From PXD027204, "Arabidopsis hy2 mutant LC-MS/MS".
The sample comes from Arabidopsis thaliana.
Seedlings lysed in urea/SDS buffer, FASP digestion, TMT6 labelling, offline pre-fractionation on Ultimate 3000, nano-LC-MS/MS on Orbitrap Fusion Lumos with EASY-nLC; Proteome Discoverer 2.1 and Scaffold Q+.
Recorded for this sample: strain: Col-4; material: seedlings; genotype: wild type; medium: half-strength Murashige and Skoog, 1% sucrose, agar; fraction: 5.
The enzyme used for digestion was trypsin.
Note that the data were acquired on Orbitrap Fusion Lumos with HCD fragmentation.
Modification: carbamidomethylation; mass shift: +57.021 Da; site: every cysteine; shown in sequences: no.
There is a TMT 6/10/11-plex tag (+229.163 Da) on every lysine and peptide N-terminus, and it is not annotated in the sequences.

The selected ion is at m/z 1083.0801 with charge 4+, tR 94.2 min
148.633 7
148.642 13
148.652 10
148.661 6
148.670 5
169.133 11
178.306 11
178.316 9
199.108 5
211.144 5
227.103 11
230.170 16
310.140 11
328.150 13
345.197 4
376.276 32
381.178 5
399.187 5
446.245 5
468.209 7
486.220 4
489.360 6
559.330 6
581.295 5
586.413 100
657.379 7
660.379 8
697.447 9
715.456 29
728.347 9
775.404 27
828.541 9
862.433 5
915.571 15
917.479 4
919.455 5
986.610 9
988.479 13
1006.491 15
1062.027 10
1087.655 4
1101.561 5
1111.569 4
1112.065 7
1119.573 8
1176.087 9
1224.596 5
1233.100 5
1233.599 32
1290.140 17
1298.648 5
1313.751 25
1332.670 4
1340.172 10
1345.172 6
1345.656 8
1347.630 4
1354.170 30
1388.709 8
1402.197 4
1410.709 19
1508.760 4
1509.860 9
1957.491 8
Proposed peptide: DTITDSGSISNNDDTKVEDLQLPVPETASLEPIK
Assignment confidence: 99%
Neutral mass: 4328.291 Da
Residues the ladder does not order: S10-K16, P23-V24, P25-E26
Fragment annotation: 376.276 (y1+) | 489.360 (y2+) | 586.413 (y3+) | 715.456 (y4+) | 828.541 (y5+) | 915.571 (y6+) | 986.610 (y7+) | 1087.655 (y8+) | 1313.751 (y10+) | 657.379 (y10++) | 1509.860 (y12+) | 345.197 (b1+) | 446.245 (b2+) | 559.330 (b3+) | 660.379 (b4+) | 775.404 (b5+) | 862.433 (b6+) | 919.455 (b7+) | 1006.491 (b8+) | 1119.573 (b9+) | 1062.027 (b16++) | 1111.569 (b17++) | 1176.087 (b18++) | 1233.599 (b19++) | 1290.140 (b20++) | 1354.170 (b21++) | 1410.709 (b22++) | 1508.760 (b24++) | 697.447 (y4-H2O+) | 988.479 (b8-H2O+) | 1101.561 (b9-H2O+) | 1224.596 (b19-H2O++) | 1345.172 (b21-H2O++) | 1345.656 (b21-NH3++) | 1402.197 (b22-NH3++) | 199.108 (int. PE-CO) | 211.144 (int. LP) | 227.103 (int. PE) | 310.140 (int. PET-H2O) | 328.150 (int. PET) | 399.187 (int. PETA) | 486.220 (int. EDLQ) | 230.170 (tag ion) | 1112.065 (b17++ M+1)